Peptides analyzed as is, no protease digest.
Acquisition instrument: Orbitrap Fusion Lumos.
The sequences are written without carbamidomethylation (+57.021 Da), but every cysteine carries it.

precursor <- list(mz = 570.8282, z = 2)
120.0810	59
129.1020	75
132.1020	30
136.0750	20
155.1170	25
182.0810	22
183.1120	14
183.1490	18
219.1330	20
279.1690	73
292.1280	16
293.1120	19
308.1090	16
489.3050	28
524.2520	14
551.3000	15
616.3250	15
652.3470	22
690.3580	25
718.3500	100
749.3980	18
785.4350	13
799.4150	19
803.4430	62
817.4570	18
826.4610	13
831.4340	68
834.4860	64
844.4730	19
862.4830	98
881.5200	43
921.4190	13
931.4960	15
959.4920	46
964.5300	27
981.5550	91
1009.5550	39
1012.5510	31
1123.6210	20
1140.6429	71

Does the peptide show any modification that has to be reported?
No, there is none to report.

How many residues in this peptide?
9 residues.

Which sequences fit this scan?
KMYKTPIFL - 99%

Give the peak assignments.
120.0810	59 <Imm-F>
129.1020	75 <n/a>
132.1020	30 <y1>
136.0750	20 <Imm-Y>
155.1170	25 <n/a>
182.0810	22 <n/a>
183.1120	14 <n/a>
183.1490	18 <n/a>
219.1330	20 <n/a>
279.1690	73 <y2>
292.1280	16 <n/a>
293.1120	19 <n/a>
308.1090	16 <n/a>
489.3050	28 <y4>
524.2520	14 <int. MYKT>
551.3000	15 <b4>
616.3250	15 <n/a>
652.3470	22 <b5>
690.3580	25 <n/a>
718.3500	100 <n/a>
749.3980	18 <b6>
785.4350	13 <n/a>
799.4150	19 <n/a>
803.4430	62 <n/a>
817.4570	18 <n/a>
826.4610	13 <n/a>
831.4340	68 <n/a>
834.4860	64 <a7>
844.4730	19 <b7-H2O>
862.4830	98 <b7>
881.5200	43 <y7>
921.4190	13 <n/a>
931.4960	15 <n/a>
959.4920	46 <n/a>
964.5300	27 <n/a>
981.5550	91 <a8>
1009.5550	39 <b8>
1012.5510	31 <y8>
1123.6210	20 <n/a>
1140.6429	71 <parent>

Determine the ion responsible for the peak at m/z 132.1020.
The ion y1 accounts for m/z 132.1020: the last residue (L), charge 1+.

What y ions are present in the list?
y1, y2, y4, y7 and y8.

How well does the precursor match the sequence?
From the calculated m/z, 570.8279, an error of +0.5 ppm follows.